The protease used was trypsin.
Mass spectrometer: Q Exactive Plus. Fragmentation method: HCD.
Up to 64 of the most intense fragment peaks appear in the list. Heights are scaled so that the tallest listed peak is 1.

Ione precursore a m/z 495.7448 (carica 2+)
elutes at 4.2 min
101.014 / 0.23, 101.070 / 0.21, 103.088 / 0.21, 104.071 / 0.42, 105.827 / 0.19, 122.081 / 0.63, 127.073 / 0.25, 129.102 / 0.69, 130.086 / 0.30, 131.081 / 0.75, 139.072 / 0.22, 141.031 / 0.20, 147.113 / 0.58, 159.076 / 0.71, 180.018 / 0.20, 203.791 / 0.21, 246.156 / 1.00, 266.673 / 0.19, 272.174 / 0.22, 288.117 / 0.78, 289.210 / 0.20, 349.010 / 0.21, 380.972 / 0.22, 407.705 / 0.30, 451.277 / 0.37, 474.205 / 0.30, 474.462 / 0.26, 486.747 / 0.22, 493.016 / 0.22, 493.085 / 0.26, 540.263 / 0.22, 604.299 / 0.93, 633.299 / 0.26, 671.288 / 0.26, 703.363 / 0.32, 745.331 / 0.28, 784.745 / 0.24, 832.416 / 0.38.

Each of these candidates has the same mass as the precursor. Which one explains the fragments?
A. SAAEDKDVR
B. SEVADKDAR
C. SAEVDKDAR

SAEVDKDAR, labeled C.

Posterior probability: 0.95
Assigned peaks: 246.16 (y2), 604.30 (y5), 703.36 (y6), 832.42 (y7), 159.08 (b2), 288.12 (b3), 745.33 (b7), 407.71 (y7-H2O++), 131.08 (a2), 486.75 (prec-H2O++)